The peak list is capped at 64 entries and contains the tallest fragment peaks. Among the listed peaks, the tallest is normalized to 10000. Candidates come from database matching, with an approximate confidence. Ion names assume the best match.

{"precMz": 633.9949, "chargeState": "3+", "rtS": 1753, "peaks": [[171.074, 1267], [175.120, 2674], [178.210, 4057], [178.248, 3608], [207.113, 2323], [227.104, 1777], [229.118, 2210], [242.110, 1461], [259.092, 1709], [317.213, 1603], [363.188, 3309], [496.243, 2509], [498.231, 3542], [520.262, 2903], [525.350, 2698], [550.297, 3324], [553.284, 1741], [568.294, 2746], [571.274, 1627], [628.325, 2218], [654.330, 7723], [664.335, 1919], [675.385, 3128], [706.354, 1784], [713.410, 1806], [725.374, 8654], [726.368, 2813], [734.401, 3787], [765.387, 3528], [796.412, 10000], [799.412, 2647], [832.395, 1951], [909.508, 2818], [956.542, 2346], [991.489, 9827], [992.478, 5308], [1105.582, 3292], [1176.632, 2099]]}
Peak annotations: 175.12: y1, 654.33: y6, 725.37: y7, 363.19: y7²⁺, 796.41: y8, 568.29: y11²⁺, 520.26: y15³⁺, 229.12: b2, 550.30: b5, 765.39: b7, 991.49: b9, 496.24: b9²⁺, 628.33: p-NH3³⁺, 227.10: internal PE
Hits:
#1 VELHAQSPEIAAGVHEGR (fairly high, 90%)
Formula: C81H130N26O27; Theoretical neutral mass: 1898.9599 Da; Bonds covered: 9 of 17; Neutral mass: 1898.963 Da; Peptide ends: one end was not made by the enzyme

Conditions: Taxonomy: Pyropia haitanensis. Recorded for this sample: material: thalli; treatment: desiccation to 5% relative water content. Digestion enzyme: trypsin. Instrument: Orbitrap Fusion Lumos, HCD.